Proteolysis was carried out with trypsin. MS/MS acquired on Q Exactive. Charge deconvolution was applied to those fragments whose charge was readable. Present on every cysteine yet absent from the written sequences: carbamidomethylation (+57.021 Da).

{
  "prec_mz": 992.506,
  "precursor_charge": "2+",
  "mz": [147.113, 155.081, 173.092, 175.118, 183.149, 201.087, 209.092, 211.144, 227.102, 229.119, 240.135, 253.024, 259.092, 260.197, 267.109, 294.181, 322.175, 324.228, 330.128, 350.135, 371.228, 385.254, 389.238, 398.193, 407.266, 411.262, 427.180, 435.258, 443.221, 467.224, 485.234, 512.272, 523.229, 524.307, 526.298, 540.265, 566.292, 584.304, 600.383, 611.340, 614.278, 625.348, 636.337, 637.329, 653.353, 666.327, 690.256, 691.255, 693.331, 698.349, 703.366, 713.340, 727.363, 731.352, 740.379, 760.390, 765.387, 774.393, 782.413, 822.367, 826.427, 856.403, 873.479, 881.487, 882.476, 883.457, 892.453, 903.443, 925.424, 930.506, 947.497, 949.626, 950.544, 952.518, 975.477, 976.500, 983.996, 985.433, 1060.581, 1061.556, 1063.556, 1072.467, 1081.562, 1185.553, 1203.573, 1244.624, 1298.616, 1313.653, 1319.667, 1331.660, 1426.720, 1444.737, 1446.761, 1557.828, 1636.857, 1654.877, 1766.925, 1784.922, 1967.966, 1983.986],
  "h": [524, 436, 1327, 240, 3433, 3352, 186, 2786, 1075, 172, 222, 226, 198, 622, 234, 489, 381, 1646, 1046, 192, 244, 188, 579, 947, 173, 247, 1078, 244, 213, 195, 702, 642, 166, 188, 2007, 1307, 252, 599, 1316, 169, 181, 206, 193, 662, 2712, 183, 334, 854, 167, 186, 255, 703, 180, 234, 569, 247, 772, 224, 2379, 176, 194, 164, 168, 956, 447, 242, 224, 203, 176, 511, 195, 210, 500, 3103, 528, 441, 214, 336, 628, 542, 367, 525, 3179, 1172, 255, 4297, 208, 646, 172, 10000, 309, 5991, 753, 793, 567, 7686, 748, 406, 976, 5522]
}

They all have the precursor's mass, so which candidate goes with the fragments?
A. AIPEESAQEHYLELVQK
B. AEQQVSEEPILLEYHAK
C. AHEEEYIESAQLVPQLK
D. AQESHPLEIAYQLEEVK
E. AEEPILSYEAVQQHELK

E, namely AEEPILSYEAVQQHELK. Counting the matched b and y ions gives 4 for A, 5 for B, 2 for C, 2 for D and 21 for E.

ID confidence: secure
Ion assignments: 147.113 (y1) | 173.092 (a2) | 183.149 (PI-CO internal) | 201.087 (b2) | 209.092 (EP-H2O internal) | 211.144 (PI internal) | 227.102 (EP internal) | 259.092 (EE internal) | 260.197 (y2) | 267.109 (HE internal) | 324.228 (PIL internal) | 330.128 (b3) | 371.228 (y3-H2O) | 389.238 (y3) | 411.262 (PILS internal) | 427.180 (b4) | 512.272 (a5) | 526.298 (y4) | 540.265 (b5) | 637.329 (y5-NH3) | 653.353 (b6) | 666.327 (y11++) | 703.366 (PILSYE internal) | 740.379 (b7) | 765.387 (y6-NH3) | 782.413 (y6) | 881.487 (y7) | 883.457 (y15-H2O++) | 903.443 (b8) | 952.518 (y8) | 983.996 (p-NH3++) | 1063.556 (y9-H2O) | 1081.562 (y9) | 1244.624 (y10) | 1313.653 (y11-H2O) | 1331.660 (y11) | 1426.720 (y12-H2O) | 1444.737 (y12) | 1557.828 (y13) | 1636.857 (y14-H2O) | 1654.877 (y14) | 1983.986 (p)